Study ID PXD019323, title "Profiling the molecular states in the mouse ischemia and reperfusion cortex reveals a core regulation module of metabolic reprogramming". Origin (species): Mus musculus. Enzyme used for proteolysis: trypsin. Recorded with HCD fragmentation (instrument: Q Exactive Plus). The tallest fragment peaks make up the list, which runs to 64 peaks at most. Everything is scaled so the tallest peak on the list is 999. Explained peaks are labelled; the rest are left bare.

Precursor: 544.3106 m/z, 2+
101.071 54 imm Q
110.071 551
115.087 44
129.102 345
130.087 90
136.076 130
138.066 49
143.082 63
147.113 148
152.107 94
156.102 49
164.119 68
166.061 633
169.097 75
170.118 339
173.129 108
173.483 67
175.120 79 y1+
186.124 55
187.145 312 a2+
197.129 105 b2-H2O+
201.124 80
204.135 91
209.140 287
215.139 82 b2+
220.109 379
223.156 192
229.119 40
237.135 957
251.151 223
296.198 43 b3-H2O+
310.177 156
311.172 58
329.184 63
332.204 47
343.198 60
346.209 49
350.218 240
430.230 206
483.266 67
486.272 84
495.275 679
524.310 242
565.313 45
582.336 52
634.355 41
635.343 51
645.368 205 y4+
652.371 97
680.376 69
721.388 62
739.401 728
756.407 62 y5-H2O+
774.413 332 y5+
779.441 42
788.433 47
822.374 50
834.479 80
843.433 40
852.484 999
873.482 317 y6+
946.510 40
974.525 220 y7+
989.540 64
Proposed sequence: ITVEQQK[hydroxyisobutyryl]R (90%)
Theoretical neutral mass: 1086.6033 Da; Precursor error: +3.1 ppm; Explained intensity: 16%; Bond coverage: 5 of 7; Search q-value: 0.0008; From protein: Ras-related protein Rab-8A (Rab8a, P55258)